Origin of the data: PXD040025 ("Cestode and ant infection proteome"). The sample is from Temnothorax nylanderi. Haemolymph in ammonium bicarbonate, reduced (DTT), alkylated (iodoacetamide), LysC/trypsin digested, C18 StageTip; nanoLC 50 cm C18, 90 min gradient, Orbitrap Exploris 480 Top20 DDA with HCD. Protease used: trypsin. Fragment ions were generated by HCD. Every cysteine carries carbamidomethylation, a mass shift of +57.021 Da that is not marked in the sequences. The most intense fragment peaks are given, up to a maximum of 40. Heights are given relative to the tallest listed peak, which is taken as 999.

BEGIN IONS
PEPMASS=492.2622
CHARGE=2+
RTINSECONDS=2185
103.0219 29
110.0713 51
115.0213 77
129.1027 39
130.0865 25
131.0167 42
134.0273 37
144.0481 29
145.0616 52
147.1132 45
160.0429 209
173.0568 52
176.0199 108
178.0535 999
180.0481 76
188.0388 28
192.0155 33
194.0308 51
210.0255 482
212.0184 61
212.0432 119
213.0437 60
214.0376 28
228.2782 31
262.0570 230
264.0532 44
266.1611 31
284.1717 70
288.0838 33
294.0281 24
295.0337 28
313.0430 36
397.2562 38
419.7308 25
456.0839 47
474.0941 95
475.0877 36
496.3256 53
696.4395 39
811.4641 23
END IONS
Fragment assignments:
y1+	147.1132
y2+	284.1717
y3+	397.2562
y4+	496.3256
y6+	696.4395
y7+	811.4641
b2+	173.0568
b3+	288.0838
y1-H2O+	129.1027
y1-NH3+	130.0865
y2-H2O+	266.1611
a2+	145.0616
immonium H	110.0713
Rank 1: DGDSLVIHK
P(correct): 90%
Other candidates: none
PTMs: none
Calculated mass: 982.5084 Da
Precursor mass error: +1.5 ppm
Share of listed intensity explained: 15%
Cleavages seen: 6 of 8
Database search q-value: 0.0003
Order taken from the database: D1-G2, S4-L5